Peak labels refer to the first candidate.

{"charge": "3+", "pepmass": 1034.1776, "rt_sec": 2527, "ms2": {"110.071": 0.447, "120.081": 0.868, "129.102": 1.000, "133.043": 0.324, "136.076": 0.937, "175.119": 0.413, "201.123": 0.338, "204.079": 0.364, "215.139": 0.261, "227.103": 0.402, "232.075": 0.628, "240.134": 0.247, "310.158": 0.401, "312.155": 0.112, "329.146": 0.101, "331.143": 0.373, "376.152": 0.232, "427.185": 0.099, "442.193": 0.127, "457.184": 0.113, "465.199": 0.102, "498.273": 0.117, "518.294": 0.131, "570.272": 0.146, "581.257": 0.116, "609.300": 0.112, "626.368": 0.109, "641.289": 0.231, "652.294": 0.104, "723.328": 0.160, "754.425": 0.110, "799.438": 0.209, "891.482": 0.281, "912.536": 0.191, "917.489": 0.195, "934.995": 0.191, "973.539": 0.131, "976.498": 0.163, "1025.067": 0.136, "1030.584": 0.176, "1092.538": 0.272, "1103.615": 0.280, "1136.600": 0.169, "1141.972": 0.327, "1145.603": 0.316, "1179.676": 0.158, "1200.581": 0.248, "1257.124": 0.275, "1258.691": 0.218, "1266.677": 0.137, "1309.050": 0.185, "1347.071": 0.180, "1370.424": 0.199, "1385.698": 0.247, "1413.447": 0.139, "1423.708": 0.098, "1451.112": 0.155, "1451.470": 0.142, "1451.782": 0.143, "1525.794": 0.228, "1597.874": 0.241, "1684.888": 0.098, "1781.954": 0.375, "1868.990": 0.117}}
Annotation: 498.273 y4 | 626.368 y5 | 754.425 y6 | 917.489 y7 | 1030.584 y8 | 1145.603 y9 | 1258.691 y10 | 1597.874 y13 | 799.438 y13 2+ | 1684.888 y14 | 1781.954 y15 | 891.482 y15 2+ | 1868.990 y16 | 934.995 y16 2+ | 1092.538 y19 2+ | 1200.581 y21 2+ | 1257.124 y22 2+ | 1385.698 y25 2+ | 232.075 b2 | 331.143 b3 | 129.102 y1-H2O | 457.184 b5-H2O | 570.272 b6-H2O | 133.043 a1 | 204.079 a2 | 201.123 int. SI | 227.103 int. PE | 120.081 imm(F) | 136.076 imm(Y)
Suggested sequence: C(cam)AVGSILSEGEESPSPELIDLYQKFGFK
Assignment confidence: 0.99
Elemental formula: C139H214N32O46S
Calculated mass: 3099.5111 Da
Explained intensity: 59%
Bond coverage: 16 of 27
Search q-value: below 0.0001
Protein's organism: Homo sapiens
Order not fixed by the main ion series: C1-A2, G4-I6, S8-E9, G10-E12, P16-L18, F25-K28

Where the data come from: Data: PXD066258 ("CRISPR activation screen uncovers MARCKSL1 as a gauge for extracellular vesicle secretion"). Sampled organism(s): Homo sapiens. The proteins were cleaved with trypsin. Fragmentation used: HCD.